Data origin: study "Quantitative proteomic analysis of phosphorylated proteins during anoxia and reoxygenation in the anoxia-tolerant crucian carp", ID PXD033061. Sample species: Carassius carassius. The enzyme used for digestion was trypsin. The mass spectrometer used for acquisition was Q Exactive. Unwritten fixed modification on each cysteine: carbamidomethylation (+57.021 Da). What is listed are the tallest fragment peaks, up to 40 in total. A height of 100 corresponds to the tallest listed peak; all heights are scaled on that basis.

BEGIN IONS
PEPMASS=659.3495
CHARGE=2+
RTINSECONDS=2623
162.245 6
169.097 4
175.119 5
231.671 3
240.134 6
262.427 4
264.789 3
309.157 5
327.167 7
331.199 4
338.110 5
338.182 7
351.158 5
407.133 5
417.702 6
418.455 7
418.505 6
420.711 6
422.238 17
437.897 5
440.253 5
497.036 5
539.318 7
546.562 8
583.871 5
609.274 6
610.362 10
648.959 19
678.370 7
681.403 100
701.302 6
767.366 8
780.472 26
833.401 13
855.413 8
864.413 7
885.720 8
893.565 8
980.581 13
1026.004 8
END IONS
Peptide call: S(ph)VASIVPPRPSK, probability 99%
PTMs: phosphorylation on S1 | Monoisotopic mass: 1316.6854 Da | Backbone bonds with an ion: 5 of 11 | Source protein: Zona occludens protein 1 (tjp1a, A0A6P6PPX6) | Location: 258-269 | Observed mass: 1316.684 Da | Residues whose order the peaks leave open: S1-A3, P7-R9, P10-K12
Marked peaks:
331.199  y_3
681.403  y_6
780.472  y_7
893.565  y_8
980.581  y_9
338.110  b_3
169.097  b_2-H3PO4
240.134  b_3-H3PO4
327.167  b_4-H3PO4
407.133  b_4-H2O
440.253  b_5-H3PO4
539.318  b_6-H3PO4
610.362  precursor-H3PO4++